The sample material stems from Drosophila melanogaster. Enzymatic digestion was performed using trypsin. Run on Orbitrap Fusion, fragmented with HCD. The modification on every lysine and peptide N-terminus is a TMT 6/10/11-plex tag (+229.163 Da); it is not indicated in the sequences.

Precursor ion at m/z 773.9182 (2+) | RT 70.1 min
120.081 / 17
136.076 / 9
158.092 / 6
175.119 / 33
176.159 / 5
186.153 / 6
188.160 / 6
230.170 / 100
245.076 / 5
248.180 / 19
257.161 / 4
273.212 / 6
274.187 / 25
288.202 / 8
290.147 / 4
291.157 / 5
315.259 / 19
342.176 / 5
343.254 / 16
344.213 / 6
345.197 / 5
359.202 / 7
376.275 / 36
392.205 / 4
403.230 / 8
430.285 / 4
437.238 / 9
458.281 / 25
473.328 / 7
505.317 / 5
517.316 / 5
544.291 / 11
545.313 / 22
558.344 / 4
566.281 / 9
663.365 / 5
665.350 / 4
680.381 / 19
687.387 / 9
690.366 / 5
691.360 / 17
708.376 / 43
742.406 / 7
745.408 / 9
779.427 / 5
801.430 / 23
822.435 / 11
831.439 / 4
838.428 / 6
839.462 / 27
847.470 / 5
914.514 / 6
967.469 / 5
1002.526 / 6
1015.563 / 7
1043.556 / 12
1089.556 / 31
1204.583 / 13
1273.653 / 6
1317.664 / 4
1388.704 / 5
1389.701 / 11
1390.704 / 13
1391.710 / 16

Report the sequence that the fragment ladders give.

The precursor has m/z 773.9182 and charge 2+, which gives a neutral mass of 1545.822 Da.

Stepping through the y ions from the C-terminus, beginning from water plus a proton (19.018):
y1 175.119: +156.101 = R
y2 274.187: +99.068 = V
y3 403.230: +129.043 = E
y ion 742.406: +339.176 = a gap, not read here
y ion 839.462: +97.056 = P
y ion 1002.526: +163.064 = Y
y ion 1089.556: +87.030 = S
y ion 1204.583: +115.027 = D
Delta (MH+ - last y): 342.25 = L/I with the terminal +229.16

b-ion ladder, read starting at the N-terminus, from a single proton (1.007):
b1 343.254: +342.247 = L/I with the terminal +229.16
b2 458.281: +115.027 = D
b3 545.313: +87.032 = S
b4 708.376: +163.063 = Y
b ion 1015.563: +307.187 = a gap, not read here
b ion 1273.653: +258.090 = maybe E + E
Last b ion to MH+ minus water: 255.17 = tentatively R + V, order unknown

b 1015.563 plus y 742.406 differs from the neutral mass plus two protons by 210.13 = tentatively L/I + P, order unknown
b 1015.563 plus y 403.230 differs from the neutral mass plus two protons by 129.04 = E

What the steps support is LDSYP<210.13>EEVR; they leave the rest open. Any L could be I.

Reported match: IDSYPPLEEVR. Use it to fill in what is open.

210.13: PL, 210.137 by calculation
Peptide mass: 1545.824 Da (calculated).

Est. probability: 0.99
Peak assignments: 230.17 = whole tag, 708.38 = b4, 175.12 = y1, 1089.56 = y9, 839.46 = y7, 274.19 = y2, 458.28 = b2, 545.31 = b3, 680.38 = a4, 315.26 = a1, 343.25 = b1, 1204.58 = y10, 822.44 = y7-NH3, 437.24 = internal-PPLE, 566.28 = internal-PPLEE, 136.08 = imm Y, 403.23 = y3, 1015.56 = b7, 742.41 = y6, 158.09 = y1-NH3, 1002.53 = y8, 1273.65 = b9, 690.37 = b4-H2O, 517.32 = a3, 430.29 = a2, 665.35 = internal-PPLEEV, 257.16 = y2-NH3